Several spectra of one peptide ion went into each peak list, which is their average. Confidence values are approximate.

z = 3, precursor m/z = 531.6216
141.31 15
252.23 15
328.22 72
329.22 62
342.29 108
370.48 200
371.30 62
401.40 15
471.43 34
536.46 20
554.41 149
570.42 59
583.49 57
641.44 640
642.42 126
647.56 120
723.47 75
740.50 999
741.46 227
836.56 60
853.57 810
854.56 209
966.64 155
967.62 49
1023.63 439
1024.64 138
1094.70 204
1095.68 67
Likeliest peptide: AVEAGAAGLIVSNHGAR [99%]
Monoisotopic mass: 1591.8431 Da | Intensity explained: 83% | Bonds covered: 7 of 16 | Stretches of unproven order: A1-E3, A4-G5, L9-V11, N13-R17
Ions assigned: 740.50 -> y7 or b9, 853.57 -> y8 or b10, 641.44 -> y6, 1023.63 -> y10, 1094.70 -> y11, 966.64 -> y9, 554.41 -> y5, 1024.64 -> y10 isotope, 642.42 -> y6 isotope, 647.56 -> y14^2+, 342.29 -> y10^3+, 723.47 -> y7-NH3, 1095.68 -> y11 isotope, 836.56 -> y8-NH3, 570.42 -> b7, 583.49 -> y12^2+, 967.62 -> y9 isotope, 471.43 -> a6, 536.46 -> y5-H2O

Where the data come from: Material from Zea mays was analysed. Acquired with HCD fragmentation. Fragment m/z values are accurate only to about 0.5.